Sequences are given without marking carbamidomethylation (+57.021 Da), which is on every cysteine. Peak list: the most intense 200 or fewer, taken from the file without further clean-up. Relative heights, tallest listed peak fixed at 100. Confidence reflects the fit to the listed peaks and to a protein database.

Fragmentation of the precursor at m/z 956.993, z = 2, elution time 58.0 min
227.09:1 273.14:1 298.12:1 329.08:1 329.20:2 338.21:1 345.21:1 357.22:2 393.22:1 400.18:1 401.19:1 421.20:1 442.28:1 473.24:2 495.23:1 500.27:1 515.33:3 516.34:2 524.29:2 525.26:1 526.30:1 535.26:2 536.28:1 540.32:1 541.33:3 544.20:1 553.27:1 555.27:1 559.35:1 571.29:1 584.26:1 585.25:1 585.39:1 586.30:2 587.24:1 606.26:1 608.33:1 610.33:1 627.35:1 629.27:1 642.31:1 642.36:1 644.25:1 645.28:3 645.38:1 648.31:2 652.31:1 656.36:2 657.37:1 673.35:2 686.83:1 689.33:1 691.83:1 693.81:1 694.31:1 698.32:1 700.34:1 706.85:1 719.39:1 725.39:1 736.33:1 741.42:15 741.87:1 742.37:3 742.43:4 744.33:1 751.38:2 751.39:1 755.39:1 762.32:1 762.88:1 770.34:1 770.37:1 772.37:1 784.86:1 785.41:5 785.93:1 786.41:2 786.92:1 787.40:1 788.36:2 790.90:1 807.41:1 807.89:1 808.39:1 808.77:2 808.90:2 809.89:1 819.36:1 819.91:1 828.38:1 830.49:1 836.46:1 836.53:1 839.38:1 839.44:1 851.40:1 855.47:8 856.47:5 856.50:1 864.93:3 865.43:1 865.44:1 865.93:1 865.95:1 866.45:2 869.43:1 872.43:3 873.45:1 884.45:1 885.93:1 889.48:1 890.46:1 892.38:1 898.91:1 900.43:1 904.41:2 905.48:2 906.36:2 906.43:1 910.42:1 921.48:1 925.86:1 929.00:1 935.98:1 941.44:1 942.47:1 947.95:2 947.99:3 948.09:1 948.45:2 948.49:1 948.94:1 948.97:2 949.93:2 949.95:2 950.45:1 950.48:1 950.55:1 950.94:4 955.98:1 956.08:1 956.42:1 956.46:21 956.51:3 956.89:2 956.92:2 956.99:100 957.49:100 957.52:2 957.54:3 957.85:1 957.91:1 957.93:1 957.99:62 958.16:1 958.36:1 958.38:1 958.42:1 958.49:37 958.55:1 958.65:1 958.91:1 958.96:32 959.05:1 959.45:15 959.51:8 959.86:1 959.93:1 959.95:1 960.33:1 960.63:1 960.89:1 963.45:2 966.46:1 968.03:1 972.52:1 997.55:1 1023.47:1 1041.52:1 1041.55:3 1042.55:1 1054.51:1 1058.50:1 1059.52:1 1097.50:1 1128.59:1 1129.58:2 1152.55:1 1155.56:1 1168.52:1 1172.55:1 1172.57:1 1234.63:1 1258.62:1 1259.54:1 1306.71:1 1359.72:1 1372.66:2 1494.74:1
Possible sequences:
#1 AILDKDESWNPELINR 90%
#2 AIIDKDESWNPELINR 10%
Monoisotopic mass: 1911.9690 Da
Matched intensity: 42%
Precursor neutral mass: 1911.971 Da
Assigned peaks, assuming the first: 515.33 y4; 541.33 b5; 627.35 y5-NH3; 656.36 b6; 686.83 y11 2+; 741.42 y6; 741.87 y12-H2O 2+; 742.37 y12-NH3 2+; 742.43 y6 iso1; 785.41 b7; 786.41 b7 iso1; 787.40 b7 iso2; 855.47 y7; 856.47 y7 iso1; 864.93 y14 2+; 872.43 b8; 921.48 y15 2+; 947.99 parent-H2O 2+; 948.49 parent-H2O 2+ iso1; 956.99 parent 2+; 957.49 parent 2+ iso1; 1041.55 y8; 1042.55 y8 iso1; 1058.50 b9; 1128.59 y9; 1172.55 b10; 1372.66 y11; 1494.74 b13-NH3

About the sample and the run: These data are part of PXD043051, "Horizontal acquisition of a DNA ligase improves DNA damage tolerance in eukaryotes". Species of origin: Adineta vaga. The sample: material: whole animal soluble protein extract. Proteins were subjected to digestion with trypsin. Run on timsTOF Pro.